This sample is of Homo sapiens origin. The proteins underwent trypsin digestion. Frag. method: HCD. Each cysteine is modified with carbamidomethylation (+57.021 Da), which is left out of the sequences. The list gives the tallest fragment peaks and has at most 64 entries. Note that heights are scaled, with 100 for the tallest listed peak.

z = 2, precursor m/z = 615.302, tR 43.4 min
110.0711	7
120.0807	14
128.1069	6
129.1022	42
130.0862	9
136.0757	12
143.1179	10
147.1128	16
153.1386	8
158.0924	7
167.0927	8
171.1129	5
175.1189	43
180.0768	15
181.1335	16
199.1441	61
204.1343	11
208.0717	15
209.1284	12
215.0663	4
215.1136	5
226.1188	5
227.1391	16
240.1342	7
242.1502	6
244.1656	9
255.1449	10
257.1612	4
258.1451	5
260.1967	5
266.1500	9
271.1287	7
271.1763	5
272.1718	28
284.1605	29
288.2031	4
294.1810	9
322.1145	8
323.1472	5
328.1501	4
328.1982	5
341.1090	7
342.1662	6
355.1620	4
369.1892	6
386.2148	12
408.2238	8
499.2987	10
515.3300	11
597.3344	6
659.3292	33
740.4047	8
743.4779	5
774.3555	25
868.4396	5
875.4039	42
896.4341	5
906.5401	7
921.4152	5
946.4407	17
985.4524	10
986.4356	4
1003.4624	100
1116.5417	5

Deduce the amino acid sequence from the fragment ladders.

Charge 2+ and m/z 615.302 put the neutral mass of the precursor at 1228.589 Da.

From a start of water plus a proton (19.018), the y ions read from the C-terminal end:
y1 175.1189: +156.1011 = R
y2 272.1718: +97.0529 = P
y3 386.2148: +114.0430 = N
y4 499.2987: +113.0839 = L/I
y5 659.3292: +160.0305 = C(+57.02)
y6 774.3555: +115.0263 = D
y7 875.4039: +101.0484 = T
y8 946.4407: +71.0368 = A
y9 1003.4624: +57.0217 = G
y10 1116.5417: +113.0793 = L/I
Mass difference, last y ion to MH+: 113.06 = A with the terminal +42.01

In the b series, reading runs from the N-terminus and begins at a proton (1.007):
b 227.1391: +226.1318 = a gap of unknown composition
b 284.1605: +57.0214 = G

Sequence matched: [+42.0106]-ALGATDCLNPR (theoretical mass 1228.587 Da). Telling L from I takes more than these masses.

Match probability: 99%
Interpreted peaks: 1003.4624: y9; 199.1441: a2; 175.1189: y1; 875.4039: y7; 659.3292: y5; 284.1605: b3; 272.1718: y2; 774.3555: y6; 946.4407: y8; 227.1391: b2; 209.1284: b2-H2O; 386.2148: y3; 985.4524: y9-H2O; 143.1179: internal-LG-CO; 499.2987: y4; 255.1449: y2-NH3; 266.1500: b3-H2O; 158.0924: y1-NH3; 242.1502: internal-LGA; 369.1892: y3-NH3; 171.1129: internal-LG; 1116.5417: y10; 986.4356: y9-NH3